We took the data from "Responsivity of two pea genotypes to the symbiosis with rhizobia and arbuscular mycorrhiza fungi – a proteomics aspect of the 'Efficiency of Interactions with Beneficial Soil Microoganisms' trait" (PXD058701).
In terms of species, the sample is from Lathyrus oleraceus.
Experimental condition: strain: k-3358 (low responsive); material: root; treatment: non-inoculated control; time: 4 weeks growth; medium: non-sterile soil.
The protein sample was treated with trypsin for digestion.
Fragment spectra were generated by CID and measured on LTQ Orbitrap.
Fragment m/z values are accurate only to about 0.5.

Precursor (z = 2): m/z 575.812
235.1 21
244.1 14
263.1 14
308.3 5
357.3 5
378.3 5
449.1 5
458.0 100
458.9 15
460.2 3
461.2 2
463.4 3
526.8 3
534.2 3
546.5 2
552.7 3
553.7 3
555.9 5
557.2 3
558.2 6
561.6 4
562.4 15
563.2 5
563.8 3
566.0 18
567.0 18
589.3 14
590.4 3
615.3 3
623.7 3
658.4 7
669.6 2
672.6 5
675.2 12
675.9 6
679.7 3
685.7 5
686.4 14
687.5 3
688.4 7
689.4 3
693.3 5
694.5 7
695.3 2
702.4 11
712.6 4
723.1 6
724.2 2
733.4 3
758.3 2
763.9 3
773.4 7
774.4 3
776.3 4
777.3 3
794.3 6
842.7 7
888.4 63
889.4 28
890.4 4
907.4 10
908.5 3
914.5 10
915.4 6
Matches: {"YVDAIMTIPK": "99%"}
Modifications: none
Chemical formula: C53H87N11O15S
Share of listed intensity explained: 35%
Bonds covered: 7 of 9
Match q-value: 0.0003
Species: Pisum sativum
Neutral mass: 1149.609 Da
Fragment annotation: 244.1 [y2]; 357.3 [y3]; 589.3 [y5]; 702.4 [y6]; 773.4 [y7]; 888.4 [y8]; 263.1 [b2]; 449.1 [b4]; 693.3 [b6]; 794.3 [b7]; 907.4 [b8]; 675.2 [b6-H2O]; 776.3 [b7-H2O]; 235.1 [a2]; 534.2 [a5]; 590.4 [y5 iso1]; 774.4 [y7 iso1]; 908.5 [b8 iso1]